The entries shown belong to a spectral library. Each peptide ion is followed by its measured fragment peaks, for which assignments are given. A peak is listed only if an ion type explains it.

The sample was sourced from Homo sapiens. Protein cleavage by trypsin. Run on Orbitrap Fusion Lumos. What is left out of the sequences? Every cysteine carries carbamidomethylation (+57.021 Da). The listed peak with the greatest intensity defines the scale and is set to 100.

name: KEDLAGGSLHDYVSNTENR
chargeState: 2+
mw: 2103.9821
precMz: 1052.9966
msms:
- {moz: 175.119, intensity: 20, annotation: "y1"}
- {moz: 289.161, intensity: 27, annotation: "y2"}
- {moz: 373.171, intensity: 27, annotation: "b3"}
- {moz: 633.294, intensity: 23, annotation: "y5"}
- {moz: 720.327, intensity: 48, annotation: "y6"}
- {moz: 819.400, intensity: 36, annotation: "y7"}
- {moz: 866.925, intensity: 27, annotation: "y16++"}
- {moz: 871.453, intensity: 29, annotation: "b9"}
- {moz: 965.426, intensity: 23, annotation: "y8-NH3"}
- {moz: 982.459, intensity: 100, annotation: "y8"}
- {moz: 1043.994, intensity: 32, annotation: "prec-H2O++"}
- {moz: 1044.500, intensity: 55, annotation: "prec-H2O++ isotope"}
- {moz: 1097.485, intensity: 71, annotation: "y9"}
- {moz: 1123.531, intensity: 34, annotation: "b11"}
- {moz: 1234.542, intensity: 95, annotation: "y10"}
- {moz: 1548.703, intensity: 100, annotation: "y14"}
- {moz: 1619.746, intensity: 58, annotation: "y15"}
Certainty: 99%

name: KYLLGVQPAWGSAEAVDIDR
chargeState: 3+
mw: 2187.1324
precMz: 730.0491
msms:
- {moz: 159.077, intensity: 10, annotation: "int SA"}
- {moz: 159.091, intensity: 79, annotation: "W immonium"}
- {moz: 169.097, intensity: 15, annotation: "int PA"}
- {moz: 175.119, intensity: 37, annotation: "y1"}
- {moz: 355.176, intensity: 11, annotation: "int PAW"}
- {moz: 401.748, intensity: 10, annotation: "b7++"}
- {moz: 403.229, intensity: 24, annotation: "y3"}
- {moz: 518.253, intensity: 27, annotation: "y4"}
- {moz: 518.336, intensity: 12, annotation: "b4"}
- {moz: 575.354, intensity: 19, annotation: "b5"}
- {moz: 617.324, intensity: 38, annotation: "y5"}
- {moz: 674.418, intensity: 24, annotation: "b6"}
- {moz: 688.362, intensity: 50, annotation: "y6"}
- {moz: 802.481, intensity: 47, annotation: "b7"}
- {moz: 817.405, intensity: 57, annotation: "y7"}
- {moz: 888.440, intensity: 35, annotation: "y8"}
- {moz: 970.568, intensity: 46, annotation: "b9"}
- {moz: 975.466, intensity: 30, annotation: "y9"}
- {moz: 1032.493, intensity: 100, annotation: "y10"}
- {moz: 1218.576, intensity: 43, annotation: "y11"}
Certainty: 99%

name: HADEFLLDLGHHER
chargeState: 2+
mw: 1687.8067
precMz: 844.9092
msms:
- {moz: 175.119, intensity: 33, annotation: "y1"}
- {moz: 181.108, intensity: 29, annotation: "a2"}
- {moz: 209.103, intensity: 87, annotation: "b2"}
- {moz: 229.119, intensity: 14, annotation: "int LD"}
- {moz: 306.121, intensity: 38, annotation: "b3-H2O"}
- {moz: 324.133, intensity: 24, annotation: "b3"}
- {moz: 453.174, intensity: 31, annotation: "b4"}
- {moz: 578.279, intensity: 16, annotation: "y4"}
- {moz: 600.244, intensity: 37, annotation: "b5"}
- {moz: 713.328, intensity: 22, annotation: "b6"}
- {moz: 748.389, intensity: 100, annotation: "y6"}
- {moz: 835.919, intensity: 19, annotation: "prec-H2O++"}
- {moz: 863.420, intensity: 40, annotation: "y7"}
- {moz: 941.439, intensity: 20, annotation: "b8"}
- {moz: 976.493, intensity: 52, annotation: "y8"}
- {moz: 1089.588, intensity: 46, annotation: "y9"}
- {moz: 1236.635, intensity: 32, annotation: "y10"}
- {moz: 1365.713, intensity: 39, annotation: "y11"}
- {moz: 1480.737, intensity: 66, annotation: "y12"}
- {moz: 1551.756, intensity: 41, annotation: "y13"}
Certainty: 99%

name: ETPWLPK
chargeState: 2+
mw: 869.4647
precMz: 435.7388
msms:
- {moz: 102.055, intensity: 6, annotation: "a1"}
- {moz: 129.102, intensity: 17, annotation: "y1-H2O"}
- {moz: 130.086, intensity: 7, annotation: "y1-NH3"}
- {moz: 147.112, intensity: 28, annotation: "y1"}
- {moz: 159.091, intensity: 5, annotation: "W immonium"}
- {moz: 203.102, intensity: 22, annotation: "a2"}
- {moz: 211.144, intensity: 4, annotation: "int LP"}
- {moz: 213.087, intensity: 13, annotation: "b2-H2O"}
- {moz: 226.155, intensity: 13, annotation: "y2-H2O"}
- {moz: 231.098, intensity: 10, annotation: "b2"}
- {moz: 244.166, intensity: 100, annotation: "y2"}
- {moz: 256.144, intensity: 22, annotation: "int PW-CO"}
- {moz: 284.140, intensity: 60, annotation: "int PW"}
- {moz: 310.140, intensity: 6, annotation: "b3-H2O"}
- {moz: 320.695, intensity: 74, annotation: "y5++"}
- {moz: 357.250, intensity: 39, annotation: "y3"}
- {moz: 371.219, intensity: 4, annotation: "y6++"}
- {moz: 397.225, intensity: 32, annotation: "int PWL"}
- {moz: 494.275, intensity: 6, annotation: "int PWLP"}
- {moz: 543.331, intensity: 23, annotation: "y4"}
- {moz: 640.385, intensity: 37, annotation: "y5"}
Certainty: 99%